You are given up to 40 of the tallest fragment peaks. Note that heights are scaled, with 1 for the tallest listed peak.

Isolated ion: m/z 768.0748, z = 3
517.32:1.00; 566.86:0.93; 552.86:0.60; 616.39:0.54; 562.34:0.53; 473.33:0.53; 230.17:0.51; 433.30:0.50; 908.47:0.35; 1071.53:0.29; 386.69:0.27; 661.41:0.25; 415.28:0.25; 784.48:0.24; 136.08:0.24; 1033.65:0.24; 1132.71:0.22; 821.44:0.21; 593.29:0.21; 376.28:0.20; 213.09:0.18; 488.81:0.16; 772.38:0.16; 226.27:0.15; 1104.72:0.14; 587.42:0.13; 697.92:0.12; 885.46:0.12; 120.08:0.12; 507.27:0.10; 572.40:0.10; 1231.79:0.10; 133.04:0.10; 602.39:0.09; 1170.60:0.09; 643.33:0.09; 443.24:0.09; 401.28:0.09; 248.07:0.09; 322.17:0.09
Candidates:
1) [TMT6plex]-EFHELQGDFSVPDVPK[TMT6plex] (prob. 0.99)
PTMs: a TMT 6/10/11-plex tag on the N-terminus and a TMT 6/10/11-plex tag on K16
Formula: C100[13C]8H162N22[15N]2O31
Calculated mass: 2301.2047 Da
Error: -0.9 ppm
Cleavages seen: 9 of 15
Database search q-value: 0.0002
Protein: Vam6/Vps39-like protein (VPS39, Q96JC1)
Residues the ladder does not order: E1-H3, G7-D8, F9-V11, P12-D13
Peaks accounted for:
- 376.28: y1+
- 473.33: y2+
- 572.40: y3+
- 784.48: y5+
- 643.33: b3+
- 322.17: b3++
- 772.38: b4+
- 386.69: b4++
- 885.46: b5+
- 443.24: b5++
- 507.27: b6++
- 593.29: b8++
- 821.44: y13-H2O++
- 120.08: imm(F)
- 230.17: intact tag

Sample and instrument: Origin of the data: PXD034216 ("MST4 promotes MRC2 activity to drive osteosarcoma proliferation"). The sample under study is from Homo sapiens. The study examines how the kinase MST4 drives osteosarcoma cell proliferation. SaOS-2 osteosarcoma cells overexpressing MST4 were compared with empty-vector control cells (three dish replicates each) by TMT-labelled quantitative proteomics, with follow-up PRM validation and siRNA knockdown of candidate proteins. Conditions of this sample: strain: SaOS-2; material: osteosarcoma cells; tmt mix: MST4 overexpression and empty vector control, three replicates each. Protein cleavage by trypsin. Instrument: Orbitrap Fusion, HCD.